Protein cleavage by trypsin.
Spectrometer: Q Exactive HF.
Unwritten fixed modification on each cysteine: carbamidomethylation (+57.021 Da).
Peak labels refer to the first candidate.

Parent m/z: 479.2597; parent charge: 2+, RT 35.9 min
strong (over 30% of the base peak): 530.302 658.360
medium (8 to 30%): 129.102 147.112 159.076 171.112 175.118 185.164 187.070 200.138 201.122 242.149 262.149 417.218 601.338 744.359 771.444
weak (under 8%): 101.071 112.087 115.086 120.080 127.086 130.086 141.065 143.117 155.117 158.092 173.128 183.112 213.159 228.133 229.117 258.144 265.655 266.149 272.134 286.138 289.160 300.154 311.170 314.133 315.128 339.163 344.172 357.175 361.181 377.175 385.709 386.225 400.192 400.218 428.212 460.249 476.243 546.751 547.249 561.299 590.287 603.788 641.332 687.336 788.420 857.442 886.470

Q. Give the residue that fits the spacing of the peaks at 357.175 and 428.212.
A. Gap 71.037: alanine (A), residue mass 71.037.

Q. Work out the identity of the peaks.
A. y1 +R (175.118), y2 +N (289.160), y3 +Q (417.218), y4 +I (530.302), y4++ (265.655), y5 +A (601.338), y6 +G (658.360), y7 +L (771.444), y7++ (386.225), y8 +D (886.470), b2 +AD (187.070), b3 +L (300.154), b4 +G (357.175), b5 +A (428.212), y1-NH3 (158.092), y2-NH3 (272.134), y3-NH3 (400.192), y6-NH3 (641.332), b4-H2O (339.163), a2 (159.076), a5 (400.218), internal LG-CO (143.117), internal LG (171.112), internal DL-CO (201.122), internal DL (229.117), internal IQ (242.149), internal DLG (286.138), imm Q (101.071), imm R-NH3 (112.087)

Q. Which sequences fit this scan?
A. ADLGAIQNR - 0.99

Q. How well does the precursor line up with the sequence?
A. The mass error is +0.9 ppm, as the calculated m/z is 479.2592.